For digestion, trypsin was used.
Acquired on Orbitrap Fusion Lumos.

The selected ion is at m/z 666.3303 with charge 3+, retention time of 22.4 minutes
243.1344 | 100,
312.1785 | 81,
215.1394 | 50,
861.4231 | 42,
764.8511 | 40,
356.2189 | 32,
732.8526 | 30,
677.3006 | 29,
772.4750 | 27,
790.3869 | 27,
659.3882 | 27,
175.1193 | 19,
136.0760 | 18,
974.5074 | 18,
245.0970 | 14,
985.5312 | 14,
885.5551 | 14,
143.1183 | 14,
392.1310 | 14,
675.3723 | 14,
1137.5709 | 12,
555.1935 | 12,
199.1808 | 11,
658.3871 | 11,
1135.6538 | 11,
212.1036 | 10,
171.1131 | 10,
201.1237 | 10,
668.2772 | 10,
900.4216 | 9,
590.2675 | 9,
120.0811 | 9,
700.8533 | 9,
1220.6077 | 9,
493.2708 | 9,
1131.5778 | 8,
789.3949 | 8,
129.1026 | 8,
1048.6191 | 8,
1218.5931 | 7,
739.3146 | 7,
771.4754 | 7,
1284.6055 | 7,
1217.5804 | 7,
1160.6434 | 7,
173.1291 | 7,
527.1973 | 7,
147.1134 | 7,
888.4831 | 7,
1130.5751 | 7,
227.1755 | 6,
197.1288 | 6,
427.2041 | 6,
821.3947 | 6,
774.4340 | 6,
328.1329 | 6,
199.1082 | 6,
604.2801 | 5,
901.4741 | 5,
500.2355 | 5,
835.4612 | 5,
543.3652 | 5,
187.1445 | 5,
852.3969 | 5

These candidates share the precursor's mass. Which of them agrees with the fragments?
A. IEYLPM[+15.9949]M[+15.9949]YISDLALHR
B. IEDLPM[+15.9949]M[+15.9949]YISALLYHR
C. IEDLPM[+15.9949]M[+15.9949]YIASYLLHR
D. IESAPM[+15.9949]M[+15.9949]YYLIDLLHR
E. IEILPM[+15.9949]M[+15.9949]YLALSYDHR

IEILPM[+15.9949]M[+15.9949]YLALSYDHR, choice E. Matched b and y ions: 3 for A, 3 for B, 3 for C, 3 for D and 14 for E.

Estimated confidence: 90%
Ions assigned: 175.1193 = y1; 312.1785 = y2; 427.2041 = y3; 590.2675 = y4; 677.3006 = y5; 790.3869 = y6; 861.4231 = y7; 974.5074 = y8; 1137.5709 = y9; 1284.6055 = y10; 764.8511 = y12++; 821.3947 = y13++; 243.1344 = b2; 356.2189 = b3; 1220.6077 = y10-CH4SO; 732.8526 = y12-CH4SO++; 789.3949 = y13-CH4SO++; 215.1394 = a2; 173.1291 = int LS-CO; 199.1808 = int IL-CO; 201.1237 = int LS; 227.1755 = int IL; 245.0970 = int PM[+15.9949]; 392.1310 = int PM[+15.9949]M[+15.9949]; 555.1935 = int PM[+15.9949]M[+15.9949]Y; 668.2772 = int PM[+15.9949]M[+15.9949]YL; 739.3146 = int PM[+15.9949]M[+15.9949]YLA; 136.0760 = imm. Y